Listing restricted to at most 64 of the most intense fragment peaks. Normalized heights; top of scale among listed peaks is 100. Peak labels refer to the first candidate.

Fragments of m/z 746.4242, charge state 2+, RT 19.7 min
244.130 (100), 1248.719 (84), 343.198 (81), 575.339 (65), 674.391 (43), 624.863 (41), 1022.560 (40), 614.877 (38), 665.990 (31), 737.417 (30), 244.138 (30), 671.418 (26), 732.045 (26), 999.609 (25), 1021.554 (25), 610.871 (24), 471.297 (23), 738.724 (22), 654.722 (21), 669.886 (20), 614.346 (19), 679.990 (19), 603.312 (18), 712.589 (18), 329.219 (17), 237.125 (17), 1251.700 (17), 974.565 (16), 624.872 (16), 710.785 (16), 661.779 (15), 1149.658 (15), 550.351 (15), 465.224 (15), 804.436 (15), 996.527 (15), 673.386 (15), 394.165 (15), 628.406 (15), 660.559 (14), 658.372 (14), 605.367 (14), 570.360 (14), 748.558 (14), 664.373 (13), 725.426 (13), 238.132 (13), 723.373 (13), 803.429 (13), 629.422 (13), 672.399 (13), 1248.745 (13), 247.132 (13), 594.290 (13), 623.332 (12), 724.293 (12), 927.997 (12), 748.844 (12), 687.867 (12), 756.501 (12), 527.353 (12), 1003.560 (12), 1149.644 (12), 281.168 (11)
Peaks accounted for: 244.130 (y2 +PQ) | 343.198 (y3 +V) | 471.297 (y4 +K) | 570.360 (y5 +V) | 671.418 (y6 +T) | 999.609 (y9 +KTV) | 394.165 (b3 +YTE) | 1021.554 (b9) | 1149.658 (b10 +K) | 575.339 (b10(2+)) | 1248.719 (b11 +V) | 624.863 (b11(2+)) | 673.386 (b12(2+) +P) | 605.367 (y11-H2O(2+)) | 603.312 (b5-H2O) | 803.429 (b7-H2O) | 1003.560 (b9-H2O) | 664.373 (b12-H2O(2+)) | 237.125 (a2) | 737.417 (prec-H2O(2+)) | 329.219 (int. VKT)
Top candidate: YTEVKTVTVKVPQ
ID confidence: 99%
Modifications: none
Monoisotopic mass: 1490.8344 Da
Mass error: -0.4 ppm
Matched intensity: 47%
Backbone bonds with an ion: 8 of 12
From protein: Aldehyde dehydrogenase, mitochondrial (Aldh2, P47738)
Position in protein: 504-516
Order not fixed by the main ion series: Y1-E3, K5-V7

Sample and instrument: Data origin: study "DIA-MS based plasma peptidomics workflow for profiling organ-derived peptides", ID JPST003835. Source species: Mus musculus. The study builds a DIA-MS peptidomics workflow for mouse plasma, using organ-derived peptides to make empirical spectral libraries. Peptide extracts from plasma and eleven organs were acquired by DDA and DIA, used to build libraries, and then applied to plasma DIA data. The sample: material: liver; extract: endogenous peptide extract. The analysis was done without digesting the sample with a protease. MS instrument: timsTOF HT.